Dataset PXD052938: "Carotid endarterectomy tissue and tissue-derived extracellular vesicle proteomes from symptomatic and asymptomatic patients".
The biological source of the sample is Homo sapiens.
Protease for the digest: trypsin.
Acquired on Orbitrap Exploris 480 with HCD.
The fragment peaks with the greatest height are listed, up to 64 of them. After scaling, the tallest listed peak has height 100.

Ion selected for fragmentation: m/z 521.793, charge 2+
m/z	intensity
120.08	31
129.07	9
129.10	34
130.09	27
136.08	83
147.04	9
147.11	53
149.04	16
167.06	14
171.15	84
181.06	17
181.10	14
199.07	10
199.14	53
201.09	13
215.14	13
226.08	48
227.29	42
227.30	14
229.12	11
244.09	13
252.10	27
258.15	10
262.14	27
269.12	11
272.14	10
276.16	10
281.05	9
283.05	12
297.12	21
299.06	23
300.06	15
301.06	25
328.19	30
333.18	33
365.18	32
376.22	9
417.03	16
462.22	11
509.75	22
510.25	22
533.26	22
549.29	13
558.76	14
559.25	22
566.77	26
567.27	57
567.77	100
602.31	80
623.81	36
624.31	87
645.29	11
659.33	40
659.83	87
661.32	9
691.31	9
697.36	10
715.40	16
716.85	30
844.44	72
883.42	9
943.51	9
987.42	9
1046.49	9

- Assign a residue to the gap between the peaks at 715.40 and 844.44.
  The residue mass of glutamate (E) is 129.04, which matches the gap of 129.04.

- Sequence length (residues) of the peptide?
  10 amino acid residues.

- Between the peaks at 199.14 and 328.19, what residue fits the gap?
  The residue mass of glutamate (E) is 129.04, which matches the gap of 129.05.

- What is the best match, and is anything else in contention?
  {"VVEIPEGATK": 0.99}

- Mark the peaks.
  {"147.11": "y1", "376.22": "y4", "602.31": "y6", "715.40": "y7", "844.44": "y8", "943.51": "y9", "199.14": "b2", "328.19": "b3", "129.10": "y1-H2O", "130.09": "y1-NH3", "171.15": "a2"}
Probable co-eluting peptide: ENAIDRAEQAEADK, 3+, precursor 520.58. Ions: b2 244.09, y2 262.14, y3 333.18, y4 462.22, y5 533.26, y6 661.32